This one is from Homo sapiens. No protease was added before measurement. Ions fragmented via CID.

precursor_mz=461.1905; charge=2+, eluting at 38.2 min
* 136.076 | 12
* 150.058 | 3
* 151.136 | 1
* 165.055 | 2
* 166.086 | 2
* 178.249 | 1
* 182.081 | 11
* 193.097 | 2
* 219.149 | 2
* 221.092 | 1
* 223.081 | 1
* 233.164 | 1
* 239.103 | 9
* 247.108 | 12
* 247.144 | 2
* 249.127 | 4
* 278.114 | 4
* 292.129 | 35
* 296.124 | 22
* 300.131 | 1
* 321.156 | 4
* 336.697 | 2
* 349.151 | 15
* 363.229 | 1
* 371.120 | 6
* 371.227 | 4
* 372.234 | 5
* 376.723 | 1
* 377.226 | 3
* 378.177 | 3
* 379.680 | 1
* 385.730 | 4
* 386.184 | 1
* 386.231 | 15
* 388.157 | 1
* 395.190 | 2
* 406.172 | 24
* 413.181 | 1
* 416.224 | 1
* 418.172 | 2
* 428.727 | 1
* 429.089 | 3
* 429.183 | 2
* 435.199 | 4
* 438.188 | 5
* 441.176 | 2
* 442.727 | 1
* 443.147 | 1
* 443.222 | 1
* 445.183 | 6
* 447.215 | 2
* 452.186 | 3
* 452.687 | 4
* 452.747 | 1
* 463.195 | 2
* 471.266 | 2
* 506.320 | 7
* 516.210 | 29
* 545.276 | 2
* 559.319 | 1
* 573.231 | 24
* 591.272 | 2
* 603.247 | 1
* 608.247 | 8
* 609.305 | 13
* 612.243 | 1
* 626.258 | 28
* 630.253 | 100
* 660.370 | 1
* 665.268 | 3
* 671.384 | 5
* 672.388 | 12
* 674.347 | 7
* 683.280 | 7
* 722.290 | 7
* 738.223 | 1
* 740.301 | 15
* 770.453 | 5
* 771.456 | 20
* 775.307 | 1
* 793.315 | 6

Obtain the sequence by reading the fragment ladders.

A precursor at m/z 461.1905 with charge 2+ means a neutral mass of 920.366 Da.

y ladder, starting at 19.018 for water plus a proton, read from the C-terminus:
y1 182.081: +163.063 = Y
y2 239.103: +57.022 = G
y3 296.124: +57.021 = G
y5 516.210: +220.086 = a gap (could be G + Y, in either order)
y6 573.231: +57.021 = G
y7 630.253: +57.022 = G
y8 793.315: +163.062 = Y
Difference between MH+ and the last y ion: 128.06 = a gap (could be Q, or A + G, in either order)

b series read N-terminus first; origin at a proton (1.007):
b? 292.129: +291.122 = a gap (could be Q + Y, in either order)
b? 349.151: +57.022 = G
b? 406.172: +57.021 = G
b? 463.195: +57.023 = G
b? 626.258: +163.063 = Y
b? 683.280: +57.022 = G
b? 740.301: +57.021 = G
The gap from the last b ion to the whole peptide (MH+, less water) is 163.06, which corresponds to Y

Reading, N- to C-terminus: [128.06 Da]YGGGYGGY (unresolved stretches are given as masses).

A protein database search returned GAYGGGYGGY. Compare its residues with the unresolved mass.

The gap of 128.06 is GA, calculated 128.059.
Its calculated mass is 920.366 Da, and the precursor gives 920.366.

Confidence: good
Not ruled out: QGYGGYGGY [speculative]
Peak identities (first sequence): 182.081 -> y1, 239.103 -> y2, 296.124 -> y3, 516.210 -> y5, 573.231 -> y6, 630.253 -> y7, 793.315 -> y8, 292.129 -> b3, 349.151 -> b4, 406.172 -> b5, 463.195 -> b6, 626.258 -> b7, 683.280 -> b8, 740.301 -> b9, 221.092 -> y2-H2O, 278.114 -> y3-H2O, 441.176 -> y4-H2O, 445.183 -> b6-H2O, 608.247 -> b7-H2O, 665.268 -> b8-H2O, 722.290 -> b9-H2O, 321.156 -> a4, 378.177 -> a5, 435.199 -> a6, 452.186 -> p-H2O(2+), 136.076 -> immonium Y